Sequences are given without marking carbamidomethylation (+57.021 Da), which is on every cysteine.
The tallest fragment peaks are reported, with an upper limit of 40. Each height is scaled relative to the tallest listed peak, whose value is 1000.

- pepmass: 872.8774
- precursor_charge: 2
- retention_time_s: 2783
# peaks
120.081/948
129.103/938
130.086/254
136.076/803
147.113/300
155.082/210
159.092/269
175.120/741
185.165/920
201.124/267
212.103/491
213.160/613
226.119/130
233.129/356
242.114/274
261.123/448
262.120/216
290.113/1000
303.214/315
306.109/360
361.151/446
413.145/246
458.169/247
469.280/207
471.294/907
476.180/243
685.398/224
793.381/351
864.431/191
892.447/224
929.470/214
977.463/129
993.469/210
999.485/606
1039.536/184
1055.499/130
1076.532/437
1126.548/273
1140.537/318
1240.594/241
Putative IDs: {"(fo)-FNADEFEDM(ox)VAEKR": "85%", "something else": "15%"}
Modifications: formylation on the N-terminus and oxidation on M9 | Elemental formula: C74H109N19O28S | Precursor error: -0.4 ppm | Intensity explained: 36% | Measured neutral mass: 1743.740 Da | Order not shown by the fragments: F1-N2, D8-E12
Ion assignments: 290.113 = b(2), 120.081 = F immonium, 175.120 = y(1), 361.151 = b(3), 1076.532 = y(9)-CH4SO, 1140.537 = y(9), 303.214 = y(2), 458.169 = b(4)-H2O, 476.180 = b(4), 685.398 = y(6)-CH4SO, 262.120 = a(2), 929.470 = y(8)-CH4SO, 993.469 = y(8), 864.431 = y(7)

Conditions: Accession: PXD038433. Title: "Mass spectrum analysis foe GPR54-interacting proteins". Material from Mus musculus was analysed. Sample details: strain: RAW264.7; material: macrophage cell line whole-cell lysate; time: 20 minutes; extract: anti-Gpr54 immunoprecipitation, on-bead tryptic digest. Peptides were generated by digestion with trypsin. Setup: Q Exactive, HCD.